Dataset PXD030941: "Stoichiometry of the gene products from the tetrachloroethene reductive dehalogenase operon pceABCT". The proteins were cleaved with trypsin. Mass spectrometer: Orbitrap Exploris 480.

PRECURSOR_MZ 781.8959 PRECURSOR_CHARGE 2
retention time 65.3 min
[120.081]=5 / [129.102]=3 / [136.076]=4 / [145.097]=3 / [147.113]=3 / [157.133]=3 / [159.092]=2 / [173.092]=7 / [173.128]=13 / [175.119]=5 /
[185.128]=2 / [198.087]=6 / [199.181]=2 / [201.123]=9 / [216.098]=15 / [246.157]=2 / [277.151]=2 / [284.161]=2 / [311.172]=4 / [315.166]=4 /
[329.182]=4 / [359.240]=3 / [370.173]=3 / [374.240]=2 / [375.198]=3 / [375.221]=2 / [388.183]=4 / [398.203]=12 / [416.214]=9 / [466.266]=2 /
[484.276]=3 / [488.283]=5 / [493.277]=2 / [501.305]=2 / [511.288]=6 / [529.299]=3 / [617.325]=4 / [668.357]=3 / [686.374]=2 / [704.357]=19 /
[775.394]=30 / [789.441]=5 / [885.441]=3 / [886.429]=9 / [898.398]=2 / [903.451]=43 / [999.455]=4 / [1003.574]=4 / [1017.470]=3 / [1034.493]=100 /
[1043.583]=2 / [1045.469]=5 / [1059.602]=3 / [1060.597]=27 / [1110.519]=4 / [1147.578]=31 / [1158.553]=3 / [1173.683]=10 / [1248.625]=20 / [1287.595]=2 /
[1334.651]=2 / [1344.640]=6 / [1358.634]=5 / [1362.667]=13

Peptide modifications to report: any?
Modifications to report: none.

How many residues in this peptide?
The peptide is 14 residues long.

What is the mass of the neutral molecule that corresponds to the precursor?
Take the m/z, subtract 1.00728, multiply what remains by 2, and you get 1561.777 Da.

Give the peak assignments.
175.119 y1 +R
246.157 y2 +A
359.240 y3 +L
488.283 y4 +E
617.325 y5 +E
704.357 y6 +S
775.394 y7 +A
903.451 y8 +Q
1034.493 y9 +M
1147.578 y10 +L
1248.625 y11 +T
1362.667 y12 +N
201.123 b2 +SL
315.166 b3 +N
416.214 b4 +T
529.299 b5 +L
885.441 y8-H2O
886.429 y8-NH3
1017.470 y9-NH3
398.203 b4-H2O
511.288 b5-H2O
173.128 a2
501.305 a5
157.133 internal-LA-CO
185.128 internal-LA
198.087 internal-NT-H2O
216.098 internal-NT
311.172 internal-LNT-H2O
329.182 internal-LNT

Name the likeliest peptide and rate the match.
  SLNTLMQASEELAR (99%)

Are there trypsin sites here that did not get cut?
Missed cleavages: none.

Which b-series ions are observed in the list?
b2, b3, b4 and b5.

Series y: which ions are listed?
y1, y2, y3, y4, y5, y6, y7, y8, y9, y10, y11 and y12.